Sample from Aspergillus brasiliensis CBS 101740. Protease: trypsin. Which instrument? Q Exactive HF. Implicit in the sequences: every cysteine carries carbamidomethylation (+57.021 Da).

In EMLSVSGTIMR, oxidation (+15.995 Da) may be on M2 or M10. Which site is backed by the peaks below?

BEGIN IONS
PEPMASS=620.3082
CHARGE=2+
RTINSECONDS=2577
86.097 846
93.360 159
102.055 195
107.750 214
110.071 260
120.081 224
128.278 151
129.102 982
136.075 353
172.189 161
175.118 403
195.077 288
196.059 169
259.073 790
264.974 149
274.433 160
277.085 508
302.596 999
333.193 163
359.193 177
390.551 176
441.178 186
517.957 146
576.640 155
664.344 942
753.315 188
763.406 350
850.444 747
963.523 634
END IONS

The site is M2, and the peptide is written EM(+15.99)LSVSGTIMR. M2 fits y6 at 664.344, y8 at 850.444 and y9 at 963.523; the alternative, M10, fails to.

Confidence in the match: almost certain, 99%
Annotation:
86.097	imm. L/I
102.055	a1
175.118	y1
259.073	b2-H2O
277.085	b2
359.193	internal SGTI
664.344	y6
763.406	y7
850.444	y8
963.523	y9